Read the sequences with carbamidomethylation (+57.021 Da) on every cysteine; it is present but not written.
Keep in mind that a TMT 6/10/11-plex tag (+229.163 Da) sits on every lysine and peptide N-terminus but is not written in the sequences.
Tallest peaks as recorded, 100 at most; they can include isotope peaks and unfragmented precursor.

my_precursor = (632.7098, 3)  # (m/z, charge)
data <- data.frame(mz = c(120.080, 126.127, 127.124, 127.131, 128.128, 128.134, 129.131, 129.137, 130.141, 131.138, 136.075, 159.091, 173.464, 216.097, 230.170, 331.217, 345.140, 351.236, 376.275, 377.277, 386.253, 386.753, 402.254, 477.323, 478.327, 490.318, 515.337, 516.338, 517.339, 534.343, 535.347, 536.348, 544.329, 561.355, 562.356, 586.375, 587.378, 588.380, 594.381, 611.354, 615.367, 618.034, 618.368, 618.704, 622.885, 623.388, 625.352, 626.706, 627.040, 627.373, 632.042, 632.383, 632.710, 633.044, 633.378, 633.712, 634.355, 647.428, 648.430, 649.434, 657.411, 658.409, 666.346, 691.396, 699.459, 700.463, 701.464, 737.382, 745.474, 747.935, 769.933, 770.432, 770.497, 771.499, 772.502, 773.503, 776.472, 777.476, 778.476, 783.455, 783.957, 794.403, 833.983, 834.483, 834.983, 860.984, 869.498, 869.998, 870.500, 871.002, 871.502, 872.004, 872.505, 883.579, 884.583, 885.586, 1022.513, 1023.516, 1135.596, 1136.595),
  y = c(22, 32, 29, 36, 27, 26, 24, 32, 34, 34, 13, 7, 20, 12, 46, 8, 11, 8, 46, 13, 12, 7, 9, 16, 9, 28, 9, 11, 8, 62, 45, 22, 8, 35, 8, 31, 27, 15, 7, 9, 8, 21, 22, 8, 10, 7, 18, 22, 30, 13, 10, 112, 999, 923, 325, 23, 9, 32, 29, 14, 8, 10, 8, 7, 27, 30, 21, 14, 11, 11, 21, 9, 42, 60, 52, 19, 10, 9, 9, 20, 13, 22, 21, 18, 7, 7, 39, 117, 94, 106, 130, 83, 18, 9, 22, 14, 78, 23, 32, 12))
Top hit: TALALAISQELGTK and a sodium ion in place of a proton (+21.982 Da), position not fixed by the fragments - strong, 90%
Species: Chaetomium thermophilum
Identified fragments: {"376.275": "y1", "477.323": "y2", "534.343": "y3", "647.428": "y4", "691.396": "y11 2+", "747.935": "y12 2+", "783.455": "y13 2+", "331.217": "b1", "402.254": "b2", "515.337": "b3", "586.375": "b4", "699.459": "b5", "770.497": "b6", "883.579": "b7", "516.338": "y3-H2O", "626.706": "p-H2O 3+", "627.040": "p-NH3 3+", "632.710": "p 3+", "230.170": "whole tag", "126.127": "reporter ion", "127.124": "reporter ion", "127.131": "reporter ion", "128.128": "reporter ion", "128.134": "reporter ion", "129.131": "reporter ion", "129.137": "reporter ion", "130.141": "reporter ion", "131.138": "reporter ion", "377.277": "y1 M+1", "478.327": "y2 M+1", "535.347": "y3 M+1", "536.348": "y3 M+2", "627.373": "p-NH3 3+ M+1", "633.044": "p 3+ M+1", "633.378": "p 3+ M+2", "633.712": "p 3+ M+3", "783.957": "y13 2+ M+1"}

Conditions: Source organism: Thermochaetoides thermophila. Sample conditions: strain: CGMCC 3.17990; material: mycelium; medium: CCM medium; time: 3 days growth; temperature: 30, 50 and 55 °C mixed in one TMT set; fraction: 2. Enzyme used for proteolysis: trypsin. Instrument: Q Exactive Plus (fragmentation by HCD).